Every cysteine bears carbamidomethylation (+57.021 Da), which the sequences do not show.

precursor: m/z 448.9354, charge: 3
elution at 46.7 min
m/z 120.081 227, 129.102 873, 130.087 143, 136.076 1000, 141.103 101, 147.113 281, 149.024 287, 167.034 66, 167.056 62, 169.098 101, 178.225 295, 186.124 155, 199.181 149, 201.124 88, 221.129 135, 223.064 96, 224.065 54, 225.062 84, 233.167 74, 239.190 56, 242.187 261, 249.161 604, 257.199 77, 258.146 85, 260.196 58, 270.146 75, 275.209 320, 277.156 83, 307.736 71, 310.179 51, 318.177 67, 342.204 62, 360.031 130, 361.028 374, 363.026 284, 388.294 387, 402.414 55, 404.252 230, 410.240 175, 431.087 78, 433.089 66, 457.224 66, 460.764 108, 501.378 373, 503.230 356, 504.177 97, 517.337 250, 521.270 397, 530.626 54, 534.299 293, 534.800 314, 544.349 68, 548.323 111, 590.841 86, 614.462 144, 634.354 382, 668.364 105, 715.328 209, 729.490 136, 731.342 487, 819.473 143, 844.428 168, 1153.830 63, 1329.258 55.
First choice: KVCDLDLIIKK (prob. 0.99)
PTMs: only the fixed ones
Chemical formula: C60H109N15O17S
Mass error: -0.2 ppm
Share of listed intensity explained: 33%
Protein: DNA mismatch repair protein MSH2 (PBANKA_0804300, A0A509AGH6)
Residues: 257-267
Assignments:
ion	m/z
y1-H2O	129.102
y1-NH3	130.087
y1	147.113
y2-H2O	257.199
y2	275.209
y5^2	307.736
LDL internal	342.204
y3	388.294
y4	501.378
b4	503.230
CDLD internal	504.177
b10-H2O^2	590.841
y5	614.462
y6	729.490
b6	731.342
b7	844.428

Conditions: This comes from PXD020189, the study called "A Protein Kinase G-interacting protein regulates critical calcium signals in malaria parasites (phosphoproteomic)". Material from Plasmodium berghei ANKA was analysed. enzyme=trypsin. MS used: Orbitrap Fusion Lumos.